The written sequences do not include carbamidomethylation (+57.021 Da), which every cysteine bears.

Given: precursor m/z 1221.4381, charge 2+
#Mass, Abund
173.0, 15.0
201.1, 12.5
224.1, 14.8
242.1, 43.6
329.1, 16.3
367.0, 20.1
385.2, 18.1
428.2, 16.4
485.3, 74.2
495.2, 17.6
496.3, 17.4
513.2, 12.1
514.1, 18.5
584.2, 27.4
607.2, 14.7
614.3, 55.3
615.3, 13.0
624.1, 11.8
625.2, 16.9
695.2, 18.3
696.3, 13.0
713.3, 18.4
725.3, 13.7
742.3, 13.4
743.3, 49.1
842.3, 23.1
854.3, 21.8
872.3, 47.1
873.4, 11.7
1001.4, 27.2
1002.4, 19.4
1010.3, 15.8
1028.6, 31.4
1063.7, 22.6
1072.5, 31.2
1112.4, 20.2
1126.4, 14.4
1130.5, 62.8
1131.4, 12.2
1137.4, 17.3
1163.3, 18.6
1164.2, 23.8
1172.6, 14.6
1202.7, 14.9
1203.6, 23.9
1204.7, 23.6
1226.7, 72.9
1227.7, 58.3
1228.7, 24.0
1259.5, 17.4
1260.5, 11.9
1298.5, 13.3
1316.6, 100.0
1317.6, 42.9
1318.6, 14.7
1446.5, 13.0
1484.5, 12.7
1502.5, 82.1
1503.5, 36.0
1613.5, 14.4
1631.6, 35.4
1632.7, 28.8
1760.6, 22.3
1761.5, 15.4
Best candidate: AEQGS[Phospho]EEEGEGEEEEEEGGESK[Label:13C(6)15N(2)] (confidence 0.99)
Formula: C84[13C]6H137N22[15N]2O53P | Monoisotopic mass: 2440.8642 Da | Share of listed intensity explained: 66% | Bond coverage: 15 of 21 | From protein: ATP-binding cassette sub-family F member 1 (ABCF1, Q8NE71) | Precursor neutral mass: 2440.862 Da | Order not shown by the fragments: A1-E2, G4-E6, G9-E10, G19-E20, S21-K22
Interpreted peaks: 242.1 y2, 428.2 y4, 485.3 y5, 614.3 y6, 743.3 y7, 872.3 y8, 1001.4 y9, 1130.5 y10, 1259.5 y11, 1316.6 y12, 1502.5 y14, 1631.6 y15, 1760.6 y16, 201.1 b2, 329.1 b3, 1126.4 b10, 224.1 y2-H2O, 725.3 y7-H2O, 854.3 y8-H2O, 1298.5 y12-H2O, 1484.5 y14-H2O, 1613.5 y15-H2O, 1072.5 y20-H3PO4++, 584.2 b6-H3PO4, 713.3 b7-H3PO4, 842.3 b8-H3PO4, 173.0 a2, 1112.4 y10-H2O or y20-H2O++, 1172.6 precursor-H3PO4++, 615.3 y6 13C, 873.4 y8 13C, 1002.4 y9 13C, 1131.4 y10 13C, 1260.5 y11 13C, 1317.6 y12 13C, 1503.5 y14 13C, 1632.7 y15 13C, 1761.5 y16 13C

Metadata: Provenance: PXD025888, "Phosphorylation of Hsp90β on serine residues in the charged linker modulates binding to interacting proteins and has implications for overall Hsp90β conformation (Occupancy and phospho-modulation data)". Material from Homo sapiens was analysed. Source instrument: Orbitrap Fusion. Fragments were measured at unit resolution, so match them within 0.5 m/z.